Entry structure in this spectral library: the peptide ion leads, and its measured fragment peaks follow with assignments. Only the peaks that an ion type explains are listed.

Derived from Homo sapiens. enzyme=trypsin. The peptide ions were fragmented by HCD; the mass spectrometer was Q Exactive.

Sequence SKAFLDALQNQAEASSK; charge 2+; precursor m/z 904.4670
1261.611 <90> y12
1146.582 <42> y11
962.461 <45> y9
834.396 <40> y8
592.302 <32> y6
521.261 <32> y5
434.244 <31> b4
392.217 <43> y4
321.179 <30> y3
287.173 <49> b3
269.162 <39> b3-H2O
234.145 <34> y2
216.136 <100> b2
199.108 <28> b2-NH3
147.114 <41> y1
Confidence in the match: 99%

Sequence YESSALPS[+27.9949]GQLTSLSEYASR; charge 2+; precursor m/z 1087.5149
1636.831 <9> y15
1523.739 <100> y14
1506.720 <4> y14-NH3
1426.693 <4> y13
1311.666 <9> y12
1126.587 <8> y10
1013.499 <17> y9
912.441 <11> y8
712.334 <8> y6
625.297 <3> y5
538.215 <5> b5
520.207 <10> b5-H2O
511.252 <4> internal PS[+27.9949]GQL
496.253 <10> y4
398.168 <9> internal PS[+27.9949]GQ
380.147 <4> b3
375.154 <4> internal ESSA
333.186 <3> y3
293.115 <19> b2
265.119 <11> a2
262.153 <3> y2
246.109 <9> internal SSA
228.099 <14> internal SSA-H2O
213.087 <5> internal PS[+27.9949]
201.124 <10> internal SL
185.129 <2> internal AL
185.092 <4> internal PS[+27.9949]-CO
175.120 <5> y1
173.130 <4> internal SL-CO
Confidence in the match: 90%